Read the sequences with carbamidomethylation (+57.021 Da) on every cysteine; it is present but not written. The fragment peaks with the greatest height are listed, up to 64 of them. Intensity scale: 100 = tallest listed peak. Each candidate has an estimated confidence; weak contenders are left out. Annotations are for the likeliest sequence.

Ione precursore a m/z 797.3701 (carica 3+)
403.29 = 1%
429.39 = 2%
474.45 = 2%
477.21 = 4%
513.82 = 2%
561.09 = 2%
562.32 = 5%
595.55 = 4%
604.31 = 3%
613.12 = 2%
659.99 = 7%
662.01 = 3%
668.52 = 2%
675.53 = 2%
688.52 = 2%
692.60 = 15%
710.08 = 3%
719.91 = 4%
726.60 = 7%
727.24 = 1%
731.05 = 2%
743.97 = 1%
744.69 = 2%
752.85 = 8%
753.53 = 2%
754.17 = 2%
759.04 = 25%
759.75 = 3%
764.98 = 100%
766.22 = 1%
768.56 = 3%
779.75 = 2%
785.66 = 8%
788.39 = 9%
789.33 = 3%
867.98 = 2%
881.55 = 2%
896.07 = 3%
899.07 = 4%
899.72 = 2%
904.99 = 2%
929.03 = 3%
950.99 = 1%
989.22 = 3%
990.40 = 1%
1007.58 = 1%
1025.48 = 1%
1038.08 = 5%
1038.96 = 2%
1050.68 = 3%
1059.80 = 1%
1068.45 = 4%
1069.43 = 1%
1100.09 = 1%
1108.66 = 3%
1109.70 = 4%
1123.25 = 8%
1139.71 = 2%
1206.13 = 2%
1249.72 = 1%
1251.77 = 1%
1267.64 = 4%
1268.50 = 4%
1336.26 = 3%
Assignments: y5 = 604.31, y7 = 788.39, y10 = 1123.25, y12(2+) = 662.01, y19(2+) = 1038.08, y19(3+) = 692.60, y21(3+) = 759.04, b10 = 1068.45, b12 = 1267.64, b21(2+) = 1108.66, y8-H3PO4(2+) = 429.39, b15-H3PO4(2+) = 752.85, precursor-H3PO4(3+) = 764.98, y7+i = 789.33, b10+i = 1069.43, b12+i = 1268.50
Match: DSLPSGPREEAKPAS(ph)PSSVQDR [98%]
Molecular formula: C95H157N30O40P | Precursor error: -1.1 ppm | Explained intensity: 62% | Bonds covered: 7 of 21 | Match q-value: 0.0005 | Protein match: Transport and Golgi organization protein 1 homolog (Mia3, Q8BI84) | Location: 1901-1922 | Taxon: Mus musculus | Precursor neutral mass: 2389.088 Da | Residues whose order the peaks leave open: S2-L3, P4-E10, A11-K12, P13-S15, P16-S17, S18-D21

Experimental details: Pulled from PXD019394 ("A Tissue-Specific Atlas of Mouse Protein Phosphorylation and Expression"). Organism of origin: Mus musculus. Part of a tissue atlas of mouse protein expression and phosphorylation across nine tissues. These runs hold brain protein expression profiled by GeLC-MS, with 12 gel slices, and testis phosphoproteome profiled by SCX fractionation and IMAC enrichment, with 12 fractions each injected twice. Protease: trypsin. Peptides were fragmented with CID and the spectra were recorded on LTQ Orbitrap. Expect fragment mass errors of up to 0.5 m/z.